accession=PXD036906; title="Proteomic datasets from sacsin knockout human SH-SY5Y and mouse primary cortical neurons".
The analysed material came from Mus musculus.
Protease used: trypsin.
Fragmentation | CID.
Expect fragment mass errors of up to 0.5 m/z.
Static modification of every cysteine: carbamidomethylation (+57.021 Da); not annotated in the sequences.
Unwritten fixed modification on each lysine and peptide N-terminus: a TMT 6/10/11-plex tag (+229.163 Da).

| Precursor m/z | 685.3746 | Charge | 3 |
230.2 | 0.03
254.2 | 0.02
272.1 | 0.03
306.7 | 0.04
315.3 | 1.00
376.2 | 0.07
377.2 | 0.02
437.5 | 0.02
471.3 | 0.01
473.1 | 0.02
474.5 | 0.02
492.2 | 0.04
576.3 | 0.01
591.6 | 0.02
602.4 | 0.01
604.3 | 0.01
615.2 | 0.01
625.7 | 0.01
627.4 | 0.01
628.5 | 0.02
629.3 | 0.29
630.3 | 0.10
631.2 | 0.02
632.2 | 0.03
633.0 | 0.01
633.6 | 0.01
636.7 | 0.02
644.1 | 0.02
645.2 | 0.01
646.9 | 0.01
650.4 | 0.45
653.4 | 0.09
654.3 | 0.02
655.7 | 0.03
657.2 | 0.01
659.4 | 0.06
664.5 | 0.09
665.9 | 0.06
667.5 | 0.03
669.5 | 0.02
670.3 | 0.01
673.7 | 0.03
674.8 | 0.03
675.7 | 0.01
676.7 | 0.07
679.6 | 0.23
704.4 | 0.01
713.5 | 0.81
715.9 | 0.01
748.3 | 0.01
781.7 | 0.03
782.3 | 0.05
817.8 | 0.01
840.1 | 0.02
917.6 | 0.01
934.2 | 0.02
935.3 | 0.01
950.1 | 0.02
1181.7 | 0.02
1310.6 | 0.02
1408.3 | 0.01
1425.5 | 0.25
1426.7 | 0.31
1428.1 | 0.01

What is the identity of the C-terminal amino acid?
The residue is lysine (K).

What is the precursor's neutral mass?
2053.102 Da, the result of (m/z minus 1.00728) times 3.

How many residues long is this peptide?
It contains 13 residues.

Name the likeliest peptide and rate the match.
FDAIYRGEEDPRK (highly likely, 95%)

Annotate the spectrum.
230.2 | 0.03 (?)
254.2 | 0.02 (?)
272.1 | 0.03 (?)
306.7 | 0.04 (?)
315.3 | 1.00 (y3++)
376.2 | 0.07 (y1)
377.2 | 0.02 (?)
437.5 | 0.02 (y5++)
471.3 | 0.01 (?)
473.1 | 0.02 (?)
474.5 | 0.02 (?)
492.2 | 0.04 (b2)
576.3 | 0.01 (?)
591.6 | 0.02 (?)
602.4 | 0.01 (?)
604.3 | 0.01 (?)
615.2 | 0.01 (?)
625.7 | 0.01 (?)
627.4 | 0.01 (?)
628.5 | 0.02 (?)
629.3 | 0.29 (y3)
630.3 | 0.10 (y3 M+1)
631.2 | 0.02 (?)
632.2 | 0.03 (?)
633.0 | 0.01 (?)
633.6 | 0.01 (?)
636.7 | 0.02 (?)
644.1 | 0.02 (?)
645.2 | 0.01 (?)
646.9 | 0.01 (?)
650.4 | 0.45 (?)
653.4 | 0.09 (?)
654.3 | 0.02 (?)
655.7 | 0.03 (b9++)
657.2 | 0.01 (?)
659.4 | 0.06 (?)
664.5 | 0.09 (?)
665.9 | 0.06 (?)
667.5 | 0.03 (?)
669.5 | 0.02 (?)
670.3 | 0.01 (?)
673.7 | 0.03 (?)
674.8 | 0.03 (?)
675.7 | 0.01 (?)
676.7 | 0.07 (?)
679.6 | 0.23 (p-H2O+++)
704.4 | 0.01 (?)
713.5 | 0.81 (b10++)
715.9 | 0.01 (?)
748.3 | 0.01 (?)
781.7 | 0.03 (?)
782.3 | 0.05 (y11++)
817.8 | 0.01 (?)
840.1 | 0.02 (b12++)
917.6 | 0.01 (?)
934.2 | 0.02 (?)
935.3 | 0.01 (?)
950.1 | 0.02 (?)
1181.7 | 0.02 (?)
1310.6 | 0.02 (?)
1408.3 | 0.01 (?)
1425.5 | 0.25 (b10)
1426.7 | 0.31 (?)
1428.1 | 0.01 (?)